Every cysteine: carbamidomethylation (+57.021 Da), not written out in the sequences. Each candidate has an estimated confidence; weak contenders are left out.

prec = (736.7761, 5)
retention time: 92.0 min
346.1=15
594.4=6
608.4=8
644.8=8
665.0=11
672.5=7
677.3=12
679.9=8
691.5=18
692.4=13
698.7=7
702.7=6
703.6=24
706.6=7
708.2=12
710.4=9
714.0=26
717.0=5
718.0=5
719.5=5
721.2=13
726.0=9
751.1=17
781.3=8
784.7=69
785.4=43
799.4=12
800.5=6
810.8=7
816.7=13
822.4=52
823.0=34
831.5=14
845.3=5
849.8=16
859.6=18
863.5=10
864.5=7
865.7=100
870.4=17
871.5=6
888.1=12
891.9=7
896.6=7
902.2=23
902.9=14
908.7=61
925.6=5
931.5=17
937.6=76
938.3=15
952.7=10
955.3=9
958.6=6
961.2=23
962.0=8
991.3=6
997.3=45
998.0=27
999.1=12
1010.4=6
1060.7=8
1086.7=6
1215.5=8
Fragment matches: y5 594.4; y6 691.5; y8 863.5; y18^2 997.3; y19^3 708.2; y21^3 784.7; y22^3 822.4; y23^3 865.7; y24^3 908.7; y25^3 937.6; y26^3 961.2; y27^3 1010.4; b8 799.4; b9 870.4; b12 1215.5; b12^2 608.4; b17^2 888.1; b18^2 952.7; y9-H2O 958.6; b8-H2O 781.3; b13^2 or y18^3 665.0; b24^3 or y23-H2O^3 859.6; b8 M+1 800.5; y8 M+1 864.5; b9 M+1 871.5
Best hit: DGIHGATFASEELTEESESK[+8.0142]R[+10.0083]PSVQIGDPFVGK[+8.0142]K[+8.0142] (99%)
Modified residues: a heavy SILAC label on K20, a heavy SILAC label on R21, a heavy SILAC label on K33 and a heavy SILAC label on K34
Bond coverage: 14 of 33
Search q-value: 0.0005
Species: Staphylococcus aureus
Observed mass: 3678.844 Da
Stretches of unproven order: D1-T7, T14-E15, S19-I26, G27-D28, F30-K34

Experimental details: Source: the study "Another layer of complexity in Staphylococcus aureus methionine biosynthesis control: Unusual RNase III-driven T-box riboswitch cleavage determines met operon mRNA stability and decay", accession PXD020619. This one is from Staphylococcus aureus subsp. aureus str. Newman. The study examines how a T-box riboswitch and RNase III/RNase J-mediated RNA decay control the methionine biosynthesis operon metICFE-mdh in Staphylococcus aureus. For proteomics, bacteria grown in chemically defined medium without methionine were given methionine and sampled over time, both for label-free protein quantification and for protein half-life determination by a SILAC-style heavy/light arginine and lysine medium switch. Protease: trypsin. Peptide fragmentation: CID. Fragment m/z values are accurate only to about 0.5.